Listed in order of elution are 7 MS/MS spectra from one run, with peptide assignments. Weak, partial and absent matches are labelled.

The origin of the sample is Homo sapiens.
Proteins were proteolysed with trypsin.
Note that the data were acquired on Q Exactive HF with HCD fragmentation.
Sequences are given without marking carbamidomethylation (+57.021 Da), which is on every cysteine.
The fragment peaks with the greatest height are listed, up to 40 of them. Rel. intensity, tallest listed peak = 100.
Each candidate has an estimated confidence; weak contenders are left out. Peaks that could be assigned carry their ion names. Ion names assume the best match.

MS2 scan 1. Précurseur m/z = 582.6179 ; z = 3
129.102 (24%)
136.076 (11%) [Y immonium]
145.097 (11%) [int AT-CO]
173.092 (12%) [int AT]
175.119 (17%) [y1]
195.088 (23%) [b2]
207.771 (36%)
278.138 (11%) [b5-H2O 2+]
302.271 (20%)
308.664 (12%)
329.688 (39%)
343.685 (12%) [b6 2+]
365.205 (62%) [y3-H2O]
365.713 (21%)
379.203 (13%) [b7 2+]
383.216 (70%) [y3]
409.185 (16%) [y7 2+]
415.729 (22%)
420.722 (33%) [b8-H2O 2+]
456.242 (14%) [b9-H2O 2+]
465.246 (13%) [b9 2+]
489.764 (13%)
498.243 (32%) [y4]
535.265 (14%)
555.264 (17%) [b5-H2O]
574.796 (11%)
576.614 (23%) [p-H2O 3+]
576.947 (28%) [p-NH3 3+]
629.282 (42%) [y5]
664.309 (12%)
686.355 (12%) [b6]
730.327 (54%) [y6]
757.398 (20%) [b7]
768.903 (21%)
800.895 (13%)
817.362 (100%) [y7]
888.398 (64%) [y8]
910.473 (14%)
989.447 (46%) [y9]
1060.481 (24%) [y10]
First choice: HGSKYLATASTMDHAR - confident
Modified residues: none | Elemental formula: C73H116N24O24S | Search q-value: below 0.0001 | Source protein: Myelin basic protein (MBP, P02686)

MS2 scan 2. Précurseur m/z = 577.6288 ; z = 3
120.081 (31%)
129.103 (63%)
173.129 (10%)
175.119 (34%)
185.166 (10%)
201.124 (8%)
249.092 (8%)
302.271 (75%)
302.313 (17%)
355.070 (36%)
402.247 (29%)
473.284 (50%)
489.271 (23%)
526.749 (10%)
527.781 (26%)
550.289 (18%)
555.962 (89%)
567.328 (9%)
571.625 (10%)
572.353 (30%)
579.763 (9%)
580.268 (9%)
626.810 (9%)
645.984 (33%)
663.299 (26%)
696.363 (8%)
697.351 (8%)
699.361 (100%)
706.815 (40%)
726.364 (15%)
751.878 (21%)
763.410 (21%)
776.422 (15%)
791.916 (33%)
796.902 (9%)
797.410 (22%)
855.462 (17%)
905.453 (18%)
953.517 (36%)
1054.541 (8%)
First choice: no confident match

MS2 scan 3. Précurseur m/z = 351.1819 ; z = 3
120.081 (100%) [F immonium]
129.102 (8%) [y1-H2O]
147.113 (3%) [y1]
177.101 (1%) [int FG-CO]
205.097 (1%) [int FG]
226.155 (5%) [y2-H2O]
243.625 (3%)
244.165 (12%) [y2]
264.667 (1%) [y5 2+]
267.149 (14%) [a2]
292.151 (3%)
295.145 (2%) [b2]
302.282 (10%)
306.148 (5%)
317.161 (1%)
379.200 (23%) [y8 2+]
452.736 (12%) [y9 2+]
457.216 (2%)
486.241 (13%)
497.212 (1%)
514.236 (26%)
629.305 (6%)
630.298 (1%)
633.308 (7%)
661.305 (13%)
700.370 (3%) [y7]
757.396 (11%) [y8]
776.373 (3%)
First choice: FFGGDRGAPK - confident
Modified residues: none | Elemental formula: C48H70N14O13 | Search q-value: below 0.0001 | Source protein: Myelin basic protein (MBP, P02686)

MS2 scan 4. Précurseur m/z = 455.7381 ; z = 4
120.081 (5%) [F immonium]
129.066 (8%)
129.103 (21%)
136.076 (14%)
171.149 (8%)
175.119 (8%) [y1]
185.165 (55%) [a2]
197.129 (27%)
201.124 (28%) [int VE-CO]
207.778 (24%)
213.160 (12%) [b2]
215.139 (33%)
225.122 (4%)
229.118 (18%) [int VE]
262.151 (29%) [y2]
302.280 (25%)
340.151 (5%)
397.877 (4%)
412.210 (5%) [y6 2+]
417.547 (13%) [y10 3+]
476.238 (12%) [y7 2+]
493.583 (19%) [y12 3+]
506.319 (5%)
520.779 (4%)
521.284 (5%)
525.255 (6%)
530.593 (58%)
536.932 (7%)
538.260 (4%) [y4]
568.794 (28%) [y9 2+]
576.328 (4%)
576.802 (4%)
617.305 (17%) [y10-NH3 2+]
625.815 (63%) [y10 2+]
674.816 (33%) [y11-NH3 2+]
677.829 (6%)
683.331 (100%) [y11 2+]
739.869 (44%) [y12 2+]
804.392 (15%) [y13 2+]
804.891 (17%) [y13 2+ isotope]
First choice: LVEIDNGKQREFESR - confident
Modified residues: none | Elemental formula: C77H126N24O27 | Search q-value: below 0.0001 | Source protein: Prelamin-A/C (LMNA, P02545)

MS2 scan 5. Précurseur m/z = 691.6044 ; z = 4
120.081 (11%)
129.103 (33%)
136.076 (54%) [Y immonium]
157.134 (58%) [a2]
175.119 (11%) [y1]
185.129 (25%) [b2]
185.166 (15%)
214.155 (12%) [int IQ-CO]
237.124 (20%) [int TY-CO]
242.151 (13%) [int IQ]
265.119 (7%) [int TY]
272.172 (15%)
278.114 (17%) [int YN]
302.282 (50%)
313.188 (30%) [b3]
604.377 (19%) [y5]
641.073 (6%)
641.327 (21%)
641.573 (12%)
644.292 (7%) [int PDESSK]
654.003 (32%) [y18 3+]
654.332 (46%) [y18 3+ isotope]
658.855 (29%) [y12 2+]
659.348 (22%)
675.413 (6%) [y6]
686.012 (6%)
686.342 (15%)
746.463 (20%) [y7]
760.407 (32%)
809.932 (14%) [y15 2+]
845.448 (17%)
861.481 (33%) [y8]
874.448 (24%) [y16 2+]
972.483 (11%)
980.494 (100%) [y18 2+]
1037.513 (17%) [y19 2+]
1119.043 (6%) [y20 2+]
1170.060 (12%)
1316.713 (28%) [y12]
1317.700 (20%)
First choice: AIQLTYNPDESSKPNMIDAATLKSR - confident
Modified residues: none | Elemental formula: C118H195N33O41S | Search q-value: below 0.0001 | Source protein: Fibrinogen gamma chain (FGG, P02679)

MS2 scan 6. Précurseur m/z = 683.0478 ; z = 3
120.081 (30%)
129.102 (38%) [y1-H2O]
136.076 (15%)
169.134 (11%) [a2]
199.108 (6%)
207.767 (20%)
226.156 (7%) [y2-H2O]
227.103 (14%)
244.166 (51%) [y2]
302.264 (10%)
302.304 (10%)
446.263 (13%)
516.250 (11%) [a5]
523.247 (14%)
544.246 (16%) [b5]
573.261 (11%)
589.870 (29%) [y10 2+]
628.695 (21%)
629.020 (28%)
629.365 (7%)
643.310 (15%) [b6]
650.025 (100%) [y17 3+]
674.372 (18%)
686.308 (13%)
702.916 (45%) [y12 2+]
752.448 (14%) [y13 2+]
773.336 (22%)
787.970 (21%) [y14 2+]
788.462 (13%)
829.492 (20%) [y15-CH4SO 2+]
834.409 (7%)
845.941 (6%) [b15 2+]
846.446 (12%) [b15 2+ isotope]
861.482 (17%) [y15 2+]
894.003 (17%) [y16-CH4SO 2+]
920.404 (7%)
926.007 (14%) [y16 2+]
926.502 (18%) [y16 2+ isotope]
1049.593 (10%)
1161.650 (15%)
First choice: VPEM(ox)AVPEVRLPEVQLPK - probable
Modified residues: oxidation on M4 | Elemental formula: C92H155N23O27S | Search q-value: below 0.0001 | Source protein: Periaxin (PRX, Q9BXM0)

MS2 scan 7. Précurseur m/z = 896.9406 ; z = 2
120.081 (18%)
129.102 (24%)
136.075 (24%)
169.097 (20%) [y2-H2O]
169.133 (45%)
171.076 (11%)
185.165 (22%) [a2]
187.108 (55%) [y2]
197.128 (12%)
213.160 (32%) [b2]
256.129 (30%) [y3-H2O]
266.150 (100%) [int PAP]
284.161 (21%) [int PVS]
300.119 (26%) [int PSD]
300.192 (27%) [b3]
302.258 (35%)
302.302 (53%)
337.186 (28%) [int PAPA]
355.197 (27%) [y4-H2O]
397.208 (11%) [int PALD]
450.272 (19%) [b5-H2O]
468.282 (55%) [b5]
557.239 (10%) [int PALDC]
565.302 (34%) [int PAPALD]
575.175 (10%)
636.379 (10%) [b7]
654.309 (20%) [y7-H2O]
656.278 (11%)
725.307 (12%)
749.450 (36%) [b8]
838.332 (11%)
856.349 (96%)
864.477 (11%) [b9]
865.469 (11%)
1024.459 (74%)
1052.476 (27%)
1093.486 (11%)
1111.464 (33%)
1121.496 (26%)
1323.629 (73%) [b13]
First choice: VLSPAPALDCPSDPVSAP - probable
Modified residues: only the fixed ones | Elemental formula: C78H125N19O27S | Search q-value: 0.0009 | Source protein: Isoform 2 of Periaxin (PRX, Q9BXM0-2)